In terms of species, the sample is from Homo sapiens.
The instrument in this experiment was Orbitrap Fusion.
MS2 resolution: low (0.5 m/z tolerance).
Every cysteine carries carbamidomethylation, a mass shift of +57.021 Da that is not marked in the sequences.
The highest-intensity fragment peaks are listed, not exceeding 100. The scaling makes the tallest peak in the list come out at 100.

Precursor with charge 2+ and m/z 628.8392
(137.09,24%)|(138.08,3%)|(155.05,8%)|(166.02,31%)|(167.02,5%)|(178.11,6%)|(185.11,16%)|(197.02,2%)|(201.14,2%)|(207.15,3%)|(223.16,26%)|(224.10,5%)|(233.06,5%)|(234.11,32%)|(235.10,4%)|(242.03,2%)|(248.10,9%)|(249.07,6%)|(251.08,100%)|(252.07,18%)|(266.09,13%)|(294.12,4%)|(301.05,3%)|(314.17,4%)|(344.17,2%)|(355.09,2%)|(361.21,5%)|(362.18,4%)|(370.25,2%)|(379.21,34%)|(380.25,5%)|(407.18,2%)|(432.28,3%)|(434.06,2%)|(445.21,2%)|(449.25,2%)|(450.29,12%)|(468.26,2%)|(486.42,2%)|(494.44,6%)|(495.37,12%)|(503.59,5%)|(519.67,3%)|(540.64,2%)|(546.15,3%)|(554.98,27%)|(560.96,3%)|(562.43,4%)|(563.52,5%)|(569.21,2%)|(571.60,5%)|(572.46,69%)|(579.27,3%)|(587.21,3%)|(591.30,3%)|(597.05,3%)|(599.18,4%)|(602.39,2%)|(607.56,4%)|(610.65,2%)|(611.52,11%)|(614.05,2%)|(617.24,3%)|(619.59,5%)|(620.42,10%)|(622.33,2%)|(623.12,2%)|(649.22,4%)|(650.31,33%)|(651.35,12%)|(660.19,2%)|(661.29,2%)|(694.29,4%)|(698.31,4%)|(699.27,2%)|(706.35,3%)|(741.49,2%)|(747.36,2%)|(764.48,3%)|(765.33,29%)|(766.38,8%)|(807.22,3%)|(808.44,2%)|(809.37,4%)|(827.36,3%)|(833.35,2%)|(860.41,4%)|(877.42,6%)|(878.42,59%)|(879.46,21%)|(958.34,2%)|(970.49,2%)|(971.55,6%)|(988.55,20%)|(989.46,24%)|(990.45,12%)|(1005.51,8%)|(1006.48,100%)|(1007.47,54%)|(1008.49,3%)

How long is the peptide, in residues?
It contains 10 residues.

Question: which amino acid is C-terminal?
Arginine, written R.

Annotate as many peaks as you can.
- 185.11: y1 +R(+10)
- 314.17: y2 +E
- 450.29: y3 +K(+8)
- 579.27: y4 +E
- 650.31: y5 +A
- 765.33: y6 +D
- 878.42: y7 +L
- 1006.48: y8 +Q
- 572.46: y9(2+) +H
- 251.08: b2 +LH
- 379.21: b3 +Q
- 747.36: y6-H2O
- 860.41: y7-H2O
- 988.55: y8-H2O
- 989.46: y8-NH3
- 233.06: b2-H2O
- 361.21: b3-H2O
- 661.29: b6-NH3
- 223.16: a2
- 380.25: b3+i
- 651.35: y5+i
- 766.38: y6+i
- 879.46: y7+i
- 990.45: y8-NH3+i
- 1007.47: y8+i

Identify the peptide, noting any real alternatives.
LHQLDAEK(+8)ER(+10)
Match confidence: secure, 99%

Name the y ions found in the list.
y1, y2, y3, y4, y5, y6, y7, y8 and y9.